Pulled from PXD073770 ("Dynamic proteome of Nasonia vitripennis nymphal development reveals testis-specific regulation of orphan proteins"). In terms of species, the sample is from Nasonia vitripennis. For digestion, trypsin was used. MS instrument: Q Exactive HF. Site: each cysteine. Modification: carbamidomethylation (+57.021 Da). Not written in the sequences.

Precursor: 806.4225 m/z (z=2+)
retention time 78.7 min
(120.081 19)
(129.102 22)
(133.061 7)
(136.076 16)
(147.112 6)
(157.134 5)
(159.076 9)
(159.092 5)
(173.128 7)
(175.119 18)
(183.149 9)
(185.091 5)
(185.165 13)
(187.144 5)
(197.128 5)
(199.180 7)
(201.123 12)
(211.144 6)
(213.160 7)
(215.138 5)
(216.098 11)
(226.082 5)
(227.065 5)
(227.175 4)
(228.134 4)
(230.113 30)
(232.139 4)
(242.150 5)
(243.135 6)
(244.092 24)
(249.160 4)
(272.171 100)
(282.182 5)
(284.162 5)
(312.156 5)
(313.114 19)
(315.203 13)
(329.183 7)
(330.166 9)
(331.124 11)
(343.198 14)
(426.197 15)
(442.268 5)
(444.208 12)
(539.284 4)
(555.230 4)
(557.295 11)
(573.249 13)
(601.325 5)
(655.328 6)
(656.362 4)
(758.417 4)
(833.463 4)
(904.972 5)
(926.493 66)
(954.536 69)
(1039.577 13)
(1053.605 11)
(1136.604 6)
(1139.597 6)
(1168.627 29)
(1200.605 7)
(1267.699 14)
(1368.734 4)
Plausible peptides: {"DQSLEIPVETLDPR": "highly likely, 90%"}
Error: +9.5 ppm | Explained intensity: 54% | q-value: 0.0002 | Taxon: Nasonia vitripennis | Order not fixed by the main ion series: D1-Q2, P7-E9, T10-D12
Labelled peaks:
(120.081 19) "unknown"
(129.102 22) "unknown"
(133.061 7) "unknown"
(136.076 16) "unknown"
(147.112 6) "unknown"
(157.134 5) "unknown"
(159.076 9) "unknown"
(159.092 5) "unknown"
(173.128 7) "int. SL-CO"
(175.119 18) "y1"
(183.149 9) "int. IP-CO"
(185.091 5) "unknown"
(185.165 13) "unknown"
(187.144 5) "int. TL-CO"
(197.128 5) "int. PV"
(199.180 7) "unknown"
(201.123 12) "int. SL"
(211.144 6) "int. IP"
(213.160 7) "unknown"
(215.138 5) "int. TL"
(216.098 11) "a2"
(226.082 5) "b2-H2O"
(227.065 5) "b2-NH3"
(227.175 4) "unknown"
(228.134 4) "unknown"
(230.113 30) "unknown"
(232.139 4) "unknown"
(242.150 5) "unknown"
(243.135 6) "int. LE"
(244.092 24) "b2"
(249.160 4) "unknown"
(272.171 100) "y2"
(282.182 5) "unknown"
(284.162 5) "unknown"
(312.156 5) "int. SLE-H2O"
(313.114 19) "b3-H2O"
(315.203 13) "unknown"
(329.183 7) "int. QSL"
(330.166 9) "int. SLE"
(331.124 11) "b3"
(343.198 14) "unknown"
(426.197 15) "b4-H2O"
(442.268 5) "unknown"
(444.208 12) "b4"
(539.284 4) "unknown"
(555.230 4) "unknown"
(557.295 11) "unknown"
(573.249 13) "b5"
(601.325 5) "y5"
(655.328 6) "int. PVETLD"
(656.362 4) "unknown"
(758.417 4) "unknown"
(833.463 4) "unknown"
(904.972 5) "unknown"
(926.493 66) "y8"
(954.536 69) "unknown"
(1039.577 13) "y9"
(1053.605 11) "unknown"
(1136.604 6) "unknown"
(1139.597 6) "unknown"
(1168.627 29) "y10"
(1200.605 7) "unknown"
(1267.699 14) "unknown"
(1368.734 4) "y12"
Likely co-fragmented peptide: TGAIVDVPVGNELLGR/2 at m/z 805.45, with b2 159.08, b3 230.11, y2 232.14, b4 343.20, b5 442.27, b6 557.30, b7 656.36, y7 758.42, y9 954.54, y10 1053.61, y12 1267.70